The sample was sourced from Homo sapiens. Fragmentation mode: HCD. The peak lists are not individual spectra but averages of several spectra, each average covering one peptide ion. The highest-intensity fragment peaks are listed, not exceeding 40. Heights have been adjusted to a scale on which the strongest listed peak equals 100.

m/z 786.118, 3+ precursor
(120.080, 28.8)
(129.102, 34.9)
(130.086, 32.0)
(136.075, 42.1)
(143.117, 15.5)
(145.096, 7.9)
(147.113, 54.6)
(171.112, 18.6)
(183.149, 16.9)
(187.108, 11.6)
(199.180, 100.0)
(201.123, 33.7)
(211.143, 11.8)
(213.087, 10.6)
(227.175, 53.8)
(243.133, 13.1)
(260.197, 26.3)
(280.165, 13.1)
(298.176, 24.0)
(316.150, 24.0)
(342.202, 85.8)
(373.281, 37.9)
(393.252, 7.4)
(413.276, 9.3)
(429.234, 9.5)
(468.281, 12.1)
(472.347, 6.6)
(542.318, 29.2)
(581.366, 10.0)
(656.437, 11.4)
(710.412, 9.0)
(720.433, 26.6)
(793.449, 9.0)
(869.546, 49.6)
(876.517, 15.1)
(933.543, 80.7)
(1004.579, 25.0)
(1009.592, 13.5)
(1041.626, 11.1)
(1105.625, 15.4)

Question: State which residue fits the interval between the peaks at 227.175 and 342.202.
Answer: The gap comes to 115.027. The residue that fits is aspartate (D), residue mass 115.027.

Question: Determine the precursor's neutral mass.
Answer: Mass (neutral) 2355.332 Da, computed as (m/z − 1.00728) × 3.

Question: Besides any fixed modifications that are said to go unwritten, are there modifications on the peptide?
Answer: Yes, the peptide has oxidation on M18.

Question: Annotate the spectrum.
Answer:
147.113: y1 +K
260.197: y2 +I
373.281: y3 +L
472.347: y4 +V
720.433: y6 +M(ox)T
876.517: y8 +GV
933.543: y9 +G
1004.579: y10 +A
1105.625: y11 +T
227.175: b2 +LL
342.202: b3 +D
542.318: b5 +VT
1009.592: b10
129.102: y1-H2O
130.086: y1-NH3
656.437: y6-CH4SO
869.546: y9-CH4SO
1041.626: y11-CH4SO
199.180: a2
143.117: int. LG-CO
171.112: int. LG
183.149: int. PL-CO
201.123: int. VT
211.143: int. PL
243.133: int. IE
280.165: int. VTP-H2O
298.176: int. VTP
316.150: int. DVT
429.234: int. LDVT
468.281: int. PLSLG
581.366: int. PLSLGI

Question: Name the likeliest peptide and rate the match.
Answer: LLDVTPLSLGIETAGGVM(ox)TVLIK 0.99

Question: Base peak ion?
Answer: m/z 199.180 = a2; the first 2 residues (LL), charge 1+, minus CO.

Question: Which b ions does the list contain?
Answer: b2, b3, b5 and b10.

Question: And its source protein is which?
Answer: Heat shock cognate 71 kDa protein (HSPA8, P11142), residues 393 to 415.

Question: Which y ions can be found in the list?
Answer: y1, y2, y3, y4, y6, y8, y9, y10 and y11.